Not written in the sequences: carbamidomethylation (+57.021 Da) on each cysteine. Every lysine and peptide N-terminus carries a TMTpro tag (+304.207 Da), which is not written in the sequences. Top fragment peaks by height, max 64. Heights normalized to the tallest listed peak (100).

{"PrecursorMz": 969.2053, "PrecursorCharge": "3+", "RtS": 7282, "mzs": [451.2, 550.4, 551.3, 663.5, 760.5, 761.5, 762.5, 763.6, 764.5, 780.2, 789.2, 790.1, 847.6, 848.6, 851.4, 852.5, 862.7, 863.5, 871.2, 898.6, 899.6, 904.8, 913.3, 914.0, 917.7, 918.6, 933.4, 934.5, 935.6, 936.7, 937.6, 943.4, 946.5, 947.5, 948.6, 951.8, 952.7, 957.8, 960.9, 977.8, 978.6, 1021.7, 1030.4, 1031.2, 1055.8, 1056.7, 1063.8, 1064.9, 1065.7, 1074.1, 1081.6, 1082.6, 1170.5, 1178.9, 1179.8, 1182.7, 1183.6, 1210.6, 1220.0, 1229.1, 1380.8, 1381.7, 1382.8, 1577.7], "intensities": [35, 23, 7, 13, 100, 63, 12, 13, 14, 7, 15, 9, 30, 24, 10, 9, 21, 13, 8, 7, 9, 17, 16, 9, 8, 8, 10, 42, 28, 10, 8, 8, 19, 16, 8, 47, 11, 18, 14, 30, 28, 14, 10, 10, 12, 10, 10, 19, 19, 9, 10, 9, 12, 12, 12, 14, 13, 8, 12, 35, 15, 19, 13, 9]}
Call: VQMTSLGSTGNPVFTFSSPIVK
Probability: 99%
Molecular formula: C119[13C]14H215N27[15N]4O38S
Error: +0.8 ppm
Share of listed intensity explained: 54%
Backbone bonds with an ion: 14 of 21
Protein match: Nuclear pore complex protein Nup153 (Nup153, P49791)
Neutral mass: 2904.594 Da
Ions assigned: 451.2 y1 | 550.4 y2 | 663.5 y3 | 760.5 y4 | 847.6 y5 | 934.5 y6 | 1081.6 y7 | 1182.7 y8 | 763.6 y11^2+ | 899.6 y14^2+ | 943.4 y15^2+ | 764.5 b4 | 851.4 b5 | 1021.7 b7 | 1380.8 b11 | 789.2 b13^2+ | 862.7 b14^2+ | 913.3 b15^2+ | 1030.4 b17^2+ | 917.7 y6-NH3 | 946.5 b6-H2O | 780.2 b13-H2O^2+ | 977.8 b16-H2O^2+ | 1178.9 b20^2+ or y20-H2O^2+ | 551.3 y2 iso1 | 761.5 y4 iso1 | 935.6 y6 iso1 | 1183.6 y8 iso1

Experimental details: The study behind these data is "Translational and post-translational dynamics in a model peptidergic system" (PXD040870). Sample organism: Rattus norvegicus. Conditions of this sample: strain: Sprague Dawley; material: supraoptic nucleus (neuronal cell bodies); group: treatments mixed within TMT plex: control and 48 h water deprivation; fraction: 12. Digestion of the proteins employed trypsin. Mass spectrometer: Orbitrap Fusion Lumos. Fragmentation method: CID. Fragment tolerance: 0.5 m/z.